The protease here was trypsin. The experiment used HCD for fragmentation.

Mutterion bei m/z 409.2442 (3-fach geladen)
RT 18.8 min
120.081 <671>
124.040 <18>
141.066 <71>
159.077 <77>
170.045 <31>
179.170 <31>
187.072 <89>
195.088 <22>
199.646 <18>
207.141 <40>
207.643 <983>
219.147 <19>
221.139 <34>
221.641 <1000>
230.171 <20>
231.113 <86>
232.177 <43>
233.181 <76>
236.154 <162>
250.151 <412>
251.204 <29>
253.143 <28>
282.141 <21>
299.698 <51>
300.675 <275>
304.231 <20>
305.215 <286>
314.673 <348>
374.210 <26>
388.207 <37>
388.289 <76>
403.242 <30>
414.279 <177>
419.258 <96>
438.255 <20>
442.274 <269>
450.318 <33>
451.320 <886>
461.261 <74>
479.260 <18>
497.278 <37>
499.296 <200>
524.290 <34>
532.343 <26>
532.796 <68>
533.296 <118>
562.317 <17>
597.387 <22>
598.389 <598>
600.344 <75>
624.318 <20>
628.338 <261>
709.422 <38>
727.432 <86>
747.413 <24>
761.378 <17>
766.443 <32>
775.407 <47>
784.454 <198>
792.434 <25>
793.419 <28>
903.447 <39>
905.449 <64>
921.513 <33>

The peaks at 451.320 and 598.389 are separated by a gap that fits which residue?
The spacing comes out at 147.069. That corresponds to phenylalanine (F), residue mass 147.068.

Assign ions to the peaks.
y1 451.320 | y2 598.389 | y2^2+ 299.698 | y3 727.432 | b4 499.296 | b5 628.338 | b6 775.407 | y3-H2O 709.422 | a5 600.344 | a6 747.413 | p-H2O^3+ 403.242 | immonium F 120.081 | cleaved tag 305.215

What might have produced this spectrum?
(ac)-MLVLEFK(tmtpro) (0.85)

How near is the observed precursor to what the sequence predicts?
The calculated m/z comes out at 409.2444, for an error of -0.4 ppm.

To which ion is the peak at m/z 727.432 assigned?
m/z 727.432, ion y3, the last 3 residues (EFK), charge 1+.

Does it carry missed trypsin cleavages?
No missed sites.